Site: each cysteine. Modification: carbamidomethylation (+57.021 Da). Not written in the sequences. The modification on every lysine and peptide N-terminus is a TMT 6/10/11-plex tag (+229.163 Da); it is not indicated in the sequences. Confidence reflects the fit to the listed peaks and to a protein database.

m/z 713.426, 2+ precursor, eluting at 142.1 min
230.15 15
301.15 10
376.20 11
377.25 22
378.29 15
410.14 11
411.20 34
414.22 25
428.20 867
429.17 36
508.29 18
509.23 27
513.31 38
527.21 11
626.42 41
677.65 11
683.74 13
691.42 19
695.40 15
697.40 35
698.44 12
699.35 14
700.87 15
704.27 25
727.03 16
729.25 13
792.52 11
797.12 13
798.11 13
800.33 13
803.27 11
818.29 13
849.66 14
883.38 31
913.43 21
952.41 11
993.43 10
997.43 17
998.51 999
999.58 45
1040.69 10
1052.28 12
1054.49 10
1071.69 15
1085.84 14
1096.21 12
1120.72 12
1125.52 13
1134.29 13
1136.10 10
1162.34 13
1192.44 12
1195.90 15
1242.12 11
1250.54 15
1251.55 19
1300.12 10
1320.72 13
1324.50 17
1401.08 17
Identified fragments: 411.20: y4-NH3, 414.22: b2, 428.20: y4, 429.17: y4 13C, 513.31: b3, 626.42: b4, 697.40: b5, 698.44: b5 13C, 704.27: precursor-H2O++, 883.38: b6, 913.43: y8, 998.51: b7, 999.58: b7 13C
ID: ALVLAWDPGVR
P(correct): 99%
Modifications: only the fixed ones; Molecular formula: C64[13C]4H109N16[15N]O16; Calculated mass: 1424.8343 Da; Share of listed intensity explained: 77%; Bond coverage: 6 of 10; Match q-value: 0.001; Protein match: Rho GTPase-activating protein SYDE1 (SYDE1, Q6ZW31); Protein positions: 331-341; Organism: Homo sapiens; Residues the ladder does not order: A1-L2, P8-R11

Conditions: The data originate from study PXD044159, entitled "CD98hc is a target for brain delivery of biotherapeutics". Taxon: Homo sapiens. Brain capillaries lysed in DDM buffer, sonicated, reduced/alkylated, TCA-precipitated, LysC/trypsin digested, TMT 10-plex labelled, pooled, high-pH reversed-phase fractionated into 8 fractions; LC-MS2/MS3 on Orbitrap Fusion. Enzymatic digestion was performed using trypsin. How were the spectra acquired? On Orbitrap Fusion, using CID. The fragment scans are low resolution (about ±0.5 m/z).